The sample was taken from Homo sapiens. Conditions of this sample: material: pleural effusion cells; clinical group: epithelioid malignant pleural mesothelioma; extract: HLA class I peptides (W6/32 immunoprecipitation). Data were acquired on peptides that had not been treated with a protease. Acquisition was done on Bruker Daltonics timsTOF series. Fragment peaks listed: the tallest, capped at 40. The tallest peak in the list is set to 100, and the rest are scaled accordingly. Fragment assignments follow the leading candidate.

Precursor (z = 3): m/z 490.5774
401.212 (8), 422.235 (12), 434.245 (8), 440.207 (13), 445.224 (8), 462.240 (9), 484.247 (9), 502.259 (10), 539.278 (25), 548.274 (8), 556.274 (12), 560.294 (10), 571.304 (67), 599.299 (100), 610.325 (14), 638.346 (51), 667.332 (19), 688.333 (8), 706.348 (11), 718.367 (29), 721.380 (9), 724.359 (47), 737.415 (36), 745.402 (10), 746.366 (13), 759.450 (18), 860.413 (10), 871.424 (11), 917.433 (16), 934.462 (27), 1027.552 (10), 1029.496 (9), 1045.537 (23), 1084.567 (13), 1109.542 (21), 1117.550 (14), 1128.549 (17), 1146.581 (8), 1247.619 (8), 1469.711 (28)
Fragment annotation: 610.325 [y6] | 667.332 [y7 +G] | 724.359 [y8 +G] | 871.424 [y9 +F] | 1109.542 [y11 +TH] | 462.240 [b4] | 599.299 [b5 +H] | 746.366 [b6 +F] | 860.413 [b8 +GG] | 917.433 [b9 +G] | 1045.537 [b10 +K] | 1146.581 [b11 +T] | 1247.619 [b12 +T] | 706.348 [y8-H2O] | 445.224 [b4-NH3] | 1128.549 [b11-H2O] | 434.245 [a4] | 571.304 [a5] | 718.367 [a6] | 1469.711 [parent]
Matches:
  GFRTHFGGGKTTGF: very high
Monoisotopic mass: 1468.7211 Da; Precursor mass error: -7.3 ppm; Explained intensity: 60%; Cleavages seen: 10 of 13; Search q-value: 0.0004; From protein: Small ribosomal subunit protein eS24 (RPS24, P62847); Species: Homo sapiens; Measured neutral mass: 1468.710 Da